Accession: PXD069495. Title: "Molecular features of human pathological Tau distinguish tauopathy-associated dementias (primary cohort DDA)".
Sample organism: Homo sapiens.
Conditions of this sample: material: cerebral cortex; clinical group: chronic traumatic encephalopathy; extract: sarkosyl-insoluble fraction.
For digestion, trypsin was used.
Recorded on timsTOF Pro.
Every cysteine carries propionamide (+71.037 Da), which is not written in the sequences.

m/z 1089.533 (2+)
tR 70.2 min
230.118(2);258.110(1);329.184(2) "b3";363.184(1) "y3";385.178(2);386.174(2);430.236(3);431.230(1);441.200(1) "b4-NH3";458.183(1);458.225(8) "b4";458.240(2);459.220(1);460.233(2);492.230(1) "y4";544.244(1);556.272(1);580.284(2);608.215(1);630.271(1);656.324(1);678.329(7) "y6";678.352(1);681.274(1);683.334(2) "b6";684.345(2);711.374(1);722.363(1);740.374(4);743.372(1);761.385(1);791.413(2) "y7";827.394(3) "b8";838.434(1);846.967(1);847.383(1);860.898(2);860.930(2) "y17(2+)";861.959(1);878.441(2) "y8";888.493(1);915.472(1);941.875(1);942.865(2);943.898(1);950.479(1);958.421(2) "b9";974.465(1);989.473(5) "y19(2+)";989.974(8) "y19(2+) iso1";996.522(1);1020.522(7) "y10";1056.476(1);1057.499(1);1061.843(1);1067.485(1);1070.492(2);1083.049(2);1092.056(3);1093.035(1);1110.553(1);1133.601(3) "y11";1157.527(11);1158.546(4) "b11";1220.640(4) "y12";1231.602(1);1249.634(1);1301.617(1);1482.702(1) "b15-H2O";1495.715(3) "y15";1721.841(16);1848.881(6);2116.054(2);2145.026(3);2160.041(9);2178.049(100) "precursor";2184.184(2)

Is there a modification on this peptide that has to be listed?
Negative.

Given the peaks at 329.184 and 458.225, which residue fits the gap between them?
The spacing of 129.041 matches glutamate (E), whose residue mass is 129.043.

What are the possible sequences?
TVQEPQGSMSIAASLVSEDTK
Probability correct: 0.99

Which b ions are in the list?
b3, b4, b6, b8, b9 and b11.

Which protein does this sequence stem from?
RAB11-binding protein RELCH (RELCH, Q9P260), residues 1171 to 1191.

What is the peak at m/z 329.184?
The identity of the m/z 329.184 peak is b3: the first 3 residues (TVQ), charge 1+.